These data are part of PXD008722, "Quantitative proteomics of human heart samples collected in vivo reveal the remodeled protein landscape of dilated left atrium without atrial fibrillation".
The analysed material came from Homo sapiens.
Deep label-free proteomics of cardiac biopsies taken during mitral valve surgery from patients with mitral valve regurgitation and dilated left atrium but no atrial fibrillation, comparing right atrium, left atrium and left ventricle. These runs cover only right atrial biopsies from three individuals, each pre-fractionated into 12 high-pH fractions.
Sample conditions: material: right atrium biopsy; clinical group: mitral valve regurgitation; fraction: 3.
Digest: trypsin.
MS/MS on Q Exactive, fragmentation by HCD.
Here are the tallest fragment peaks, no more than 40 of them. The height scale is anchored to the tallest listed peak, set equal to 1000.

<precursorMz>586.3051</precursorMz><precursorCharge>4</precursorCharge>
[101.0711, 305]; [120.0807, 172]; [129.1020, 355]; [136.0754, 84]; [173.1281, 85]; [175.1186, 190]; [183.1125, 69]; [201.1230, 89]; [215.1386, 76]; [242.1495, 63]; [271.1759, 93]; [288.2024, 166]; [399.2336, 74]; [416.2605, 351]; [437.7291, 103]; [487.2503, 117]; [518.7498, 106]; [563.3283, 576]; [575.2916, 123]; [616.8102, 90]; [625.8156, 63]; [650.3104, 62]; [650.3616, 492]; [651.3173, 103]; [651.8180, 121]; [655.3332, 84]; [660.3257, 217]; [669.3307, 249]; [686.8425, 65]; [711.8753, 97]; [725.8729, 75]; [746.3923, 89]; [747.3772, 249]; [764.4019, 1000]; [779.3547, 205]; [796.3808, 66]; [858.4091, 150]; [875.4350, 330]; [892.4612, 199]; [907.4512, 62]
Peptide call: KAASEYEKEITSLQNSFQLR (0.99)
Intensity explained: 86% | Cleavages seen: 16 of 19 | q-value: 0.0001 | Organism: Homo sapiens | Precursor neutral mass: 2341.191 Da | Order not fixed by the main ion series: K1-A3, S4-E5
Fragment ions: 764.40 = y6 | 563.33 = y4 | 650.36 = y5 | 416.26 = y3 | 875.44 = y7-NH3 | 101.07 = imm(Q) | 669.33 = b12^2 | 747.38 = y6-NH3 | 660.33 = b12-H2O^2 | 779.35 = b7 | 892.46 = y7 | 175.12 = y1 | 120.08 = imm(F) | 288.20 = y2 | 575.29 = b10^2 | 487.25 = b5 | 518.75 = b9^2 | 437.73 = y7-H2O^2 | 271.18 = b3 | 616.81 = b11-H2O^2 | 746.39 = y6-H2O | 201.12 = int SL | 173.13 = int SL-CO | 136.08 = imm(Y) | 215.14 = int IT | 725.87 = b13^2 | 399.23 = y3-NH3 | 183.11 = b2-NH3 | 625.82 = b11^2 | 242.15 = int LQ | 907.45 = b8 | 650.31 = b6